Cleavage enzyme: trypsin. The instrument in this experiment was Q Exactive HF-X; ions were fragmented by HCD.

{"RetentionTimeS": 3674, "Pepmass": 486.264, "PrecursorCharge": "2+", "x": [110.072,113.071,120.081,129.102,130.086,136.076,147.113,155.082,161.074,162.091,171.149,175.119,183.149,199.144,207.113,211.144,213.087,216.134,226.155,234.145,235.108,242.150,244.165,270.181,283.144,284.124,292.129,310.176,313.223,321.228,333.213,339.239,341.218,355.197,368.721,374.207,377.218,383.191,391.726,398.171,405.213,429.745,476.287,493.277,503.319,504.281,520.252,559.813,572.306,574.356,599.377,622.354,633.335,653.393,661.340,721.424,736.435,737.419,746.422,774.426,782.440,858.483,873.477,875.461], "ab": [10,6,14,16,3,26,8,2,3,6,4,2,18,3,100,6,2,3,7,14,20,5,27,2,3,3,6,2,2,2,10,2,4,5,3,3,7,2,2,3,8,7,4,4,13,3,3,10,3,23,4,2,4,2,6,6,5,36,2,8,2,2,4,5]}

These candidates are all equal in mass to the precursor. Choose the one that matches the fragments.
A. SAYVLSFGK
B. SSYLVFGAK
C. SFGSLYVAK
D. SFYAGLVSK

Candidate D: SFYAGLVSK. How many b and y ions does each candidate match? 1 for A, 1 for B, 4 for C and 8 for D.

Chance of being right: 99%
What each peak is:
ion	m/z
Imm-F	120.08
y1-H2O	129.10
y1-NH3	130.09
Imm-Y	136.08
y1	147.11
a2	207.11
y2-H2O	216.13
y2	234.15
b2	235.11
int(AGL)	242.15
int(GLV)	270.18
int(YAG)	292.13
y3	333.21
int(AGLV)	341.22
b3	398.17
int(YAGL)	405.21
y5	503.32
y6	574.36
y7	737.42
Probably mixed in: KPLPDAVHILEPK (3+), giving b2 226.16, y2 244.17, b3 339.24, y5 599.38, b6 622.35, b7 721.42, y6 736.44, b8 858.48